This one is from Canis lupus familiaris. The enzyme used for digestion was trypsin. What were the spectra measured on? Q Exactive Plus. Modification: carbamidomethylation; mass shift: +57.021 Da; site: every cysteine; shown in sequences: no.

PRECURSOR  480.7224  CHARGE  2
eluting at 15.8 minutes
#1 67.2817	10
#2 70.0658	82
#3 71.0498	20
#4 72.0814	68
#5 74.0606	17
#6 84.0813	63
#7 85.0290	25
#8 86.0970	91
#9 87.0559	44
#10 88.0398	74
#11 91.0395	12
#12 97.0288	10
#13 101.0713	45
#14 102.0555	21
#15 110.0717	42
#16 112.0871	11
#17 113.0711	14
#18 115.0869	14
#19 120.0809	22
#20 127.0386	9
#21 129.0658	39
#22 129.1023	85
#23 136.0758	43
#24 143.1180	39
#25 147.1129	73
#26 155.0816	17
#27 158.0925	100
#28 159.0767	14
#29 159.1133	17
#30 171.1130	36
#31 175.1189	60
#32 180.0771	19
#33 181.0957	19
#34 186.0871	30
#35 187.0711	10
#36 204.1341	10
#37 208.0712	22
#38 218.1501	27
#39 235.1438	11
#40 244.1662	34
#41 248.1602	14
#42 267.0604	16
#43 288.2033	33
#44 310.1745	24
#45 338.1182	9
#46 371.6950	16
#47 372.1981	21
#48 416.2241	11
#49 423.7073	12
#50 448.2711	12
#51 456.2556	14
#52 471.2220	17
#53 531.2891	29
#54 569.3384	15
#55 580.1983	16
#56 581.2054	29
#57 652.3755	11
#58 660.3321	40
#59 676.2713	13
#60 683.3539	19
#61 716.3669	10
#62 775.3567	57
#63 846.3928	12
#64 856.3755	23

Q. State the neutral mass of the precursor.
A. Evaluating 2 × (m/z − 1.00728) gives 959.430 Da.

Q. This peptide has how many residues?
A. 8 amino acid residues.

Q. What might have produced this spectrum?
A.
1) NADENELR - firm, 99%

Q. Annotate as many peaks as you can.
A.
175.1189	y1
288.2033	y2
531.2891	y4
660.3321	y5
775.3567	y6
846.3928	y7
186.0871	b2
87.0559	a1
158.0925	a2
86.0970	immonium L/I
88.0398	immonium D
102.0555	immonium E
112.0871	immonium R-NH3

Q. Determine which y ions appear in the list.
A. y1, y2, y4, y5, y6 and y7.

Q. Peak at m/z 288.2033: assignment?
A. The identity of the m/z 288.2033 peak is y2: the last 2 residues (LR), charge 1+.